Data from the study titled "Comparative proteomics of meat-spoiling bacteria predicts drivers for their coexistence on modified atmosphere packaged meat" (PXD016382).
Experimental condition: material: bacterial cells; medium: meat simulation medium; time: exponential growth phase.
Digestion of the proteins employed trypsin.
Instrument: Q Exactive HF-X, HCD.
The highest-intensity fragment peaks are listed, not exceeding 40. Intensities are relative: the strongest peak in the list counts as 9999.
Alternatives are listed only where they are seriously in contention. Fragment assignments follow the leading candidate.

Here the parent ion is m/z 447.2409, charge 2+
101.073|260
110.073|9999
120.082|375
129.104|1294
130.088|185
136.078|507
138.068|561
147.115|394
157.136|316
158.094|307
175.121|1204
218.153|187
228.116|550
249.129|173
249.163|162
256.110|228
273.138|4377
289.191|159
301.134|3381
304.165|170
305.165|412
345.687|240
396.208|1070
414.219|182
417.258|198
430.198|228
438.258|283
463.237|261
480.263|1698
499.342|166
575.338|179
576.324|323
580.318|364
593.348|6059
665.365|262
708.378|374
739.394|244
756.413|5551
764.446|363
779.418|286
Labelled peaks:
175.121 → y1
480.263 → y4
593.348 → y5
756.413 → y6
301.134 → b2
414.219 → b3
158.094 → y1-NH3
305.165 → y2-NH3
463.237 → y4-NH3
575.338 → y5-H2O
576.324 → y5-NH3
739.394 → y6-NH3
396.208 → b3-H2O
273.138 → a2
249.129 → internal TF
110.073 → imm H
120.082 → imm F
136.078 → imm Y
Top candidate: HYLGTFR [secure, 99%]
Modifications: none
Theoretical neutral mass: 892.4555 Da
Bond coverage: 4 of 6
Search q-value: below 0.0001